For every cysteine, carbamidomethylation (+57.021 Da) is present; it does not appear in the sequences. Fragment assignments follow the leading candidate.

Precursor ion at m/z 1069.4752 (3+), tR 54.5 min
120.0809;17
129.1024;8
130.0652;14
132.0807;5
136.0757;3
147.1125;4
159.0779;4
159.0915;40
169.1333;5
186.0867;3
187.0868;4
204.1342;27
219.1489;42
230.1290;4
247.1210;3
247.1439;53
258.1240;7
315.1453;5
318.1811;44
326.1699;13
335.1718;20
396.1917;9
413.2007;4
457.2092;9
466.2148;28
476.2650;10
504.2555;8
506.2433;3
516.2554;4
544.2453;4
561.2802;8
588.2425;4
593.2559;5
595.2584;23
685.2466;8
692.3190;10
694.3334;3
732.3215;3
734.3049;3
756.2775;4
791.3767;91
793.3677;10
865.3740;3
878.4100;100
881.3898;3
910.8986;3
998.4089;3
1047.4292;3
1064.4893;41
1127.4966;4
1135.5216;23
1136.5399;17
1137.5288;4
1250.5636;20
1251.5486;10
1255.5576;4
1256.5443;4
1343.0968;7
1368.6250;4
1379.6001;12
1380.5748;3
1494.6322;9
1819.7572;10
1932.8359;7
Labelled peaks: 147.1125 is y1, 204.1342 is y2, 335.1718 is y3, 466.2148 is y4, 595.2584 is y5, 694.3334 is y6, 791.3767 is y7, 396.1917 is y7(2+), 878.4100 is y8, 1064.4893 is y9, 1135.5216 is y10, 1250.5636 is y11, 1379.6001 is y12, 1494.6322 is y13, 247.1439 is b2, 318.1811 is b3, 504.2555 is b4, 561.2802 is b5, 692.3190 is b6, 1127.4966 is b10, 1255.5576 is b11, 1368.6250 is b12, 129.1024 is y1-H2O, 1819.7572 is y17-H2O, 1932.8359 is y18-H2O, 219.1489 is a2, 476.2650 is a4, 159.0779 is internal GT, 186.0867 is internal GQ, 230.1290 is internal AW-CO, 258.1240 is internal AW, 315.1453 is internal AWG, 326.1699 is internal PVE, 413.2007 is internal SPVE, 457.2092 is internal PVEM, 120.0809 is immonium F, 136.0757 is immonium Y, 159.0915 is immonium W
Best match: VFAWGMGTNYQLGTGQDEDAWSPVEMMGK via the M+1 peak
Confidence: probable
Modifications: none
Theoretical neutral mass: 3204.3991 Da
Explained intensity: 84%
Residues the ladder does not order: V1-F2, G7-Y10, G13-Q16

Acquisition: The sample under study is from Homo sapiens. The proteins had been digested by trypsin. Peptides were fragmented with HCD.